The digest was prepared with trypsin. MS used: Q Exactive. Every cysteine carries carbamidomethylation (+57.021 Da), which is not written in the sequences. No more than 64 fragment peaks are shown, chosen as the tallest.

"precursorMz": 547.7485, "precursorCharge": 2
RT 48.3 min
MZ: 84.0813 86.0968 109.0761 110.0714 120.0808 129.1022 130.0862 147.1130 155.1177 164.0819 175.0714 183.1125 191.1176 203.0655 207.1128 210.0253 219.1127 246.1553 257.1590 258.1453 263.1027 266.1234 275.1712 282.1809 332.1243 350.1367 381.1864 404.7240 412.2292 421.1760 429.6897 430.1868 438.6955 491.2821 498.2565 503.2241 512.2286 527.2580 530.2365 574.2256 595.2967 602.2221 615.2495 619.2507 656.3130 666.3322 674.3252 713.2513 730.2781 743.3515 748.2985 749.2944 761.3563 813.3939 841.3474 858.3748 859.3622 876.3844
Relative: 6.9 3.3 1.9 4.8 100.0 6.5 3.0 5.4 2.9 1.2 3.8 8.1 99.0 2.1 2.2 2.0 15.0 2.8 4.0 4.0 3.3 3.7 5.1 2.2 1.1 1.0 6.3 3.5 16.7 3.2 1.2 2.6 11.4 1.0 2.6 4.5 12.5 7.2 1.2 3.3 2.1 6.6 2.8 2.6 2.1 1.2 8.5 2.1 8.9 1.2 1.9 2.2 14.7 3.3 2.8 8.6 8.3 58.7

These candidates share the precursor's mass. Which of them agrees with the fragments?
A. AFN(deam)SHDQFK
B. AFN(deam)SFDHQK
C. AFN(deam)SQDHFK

The answer is B, AFN(deam)SFDHQK.

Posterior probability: 0.99
Peaks accounted for: 84.0813 is Imm-K-NH3 | 110.0714 is Imm-H | 120.0808 is Imm-F | 129.1022 is y1-H2O | 130.0862 is y1-NH3 | 147.1130 is y1 | 175.0714 is int. N(deam)S-CO | 191.1176 is a2 | 203.0655 is int. N(deam)S | 219.1127 is b2 | 257.1590 is y2-H2O | 258.1453 is y2-NH3 | 263.1027 is int. FN(deam) | 266.1234 is int. HQ | 275.1712 is y2 | 332.1243 is int. FN(deam)S-H2O | 350.1367 is int. FN(deam)S | 381.1864 is y6^2 | 412.2292 is y3 | 421.1760 is b4 | 429.6897 is y7-H2O^2 | 430.1868 is y7-NH3^2 | 438.6955 is y7^2 | 503.2241 is y8-H2O^2 | 512.2286 is y8^2 | 527.2580 is y4 | 656.3130 is y5-H2O | 674.3252 is y5 | 743.3515 is y6-H2O | 761.3563 is y6 | 858.3748 is y7-H2O | 859.3622 is y7-NH3 | 876.3844 is y7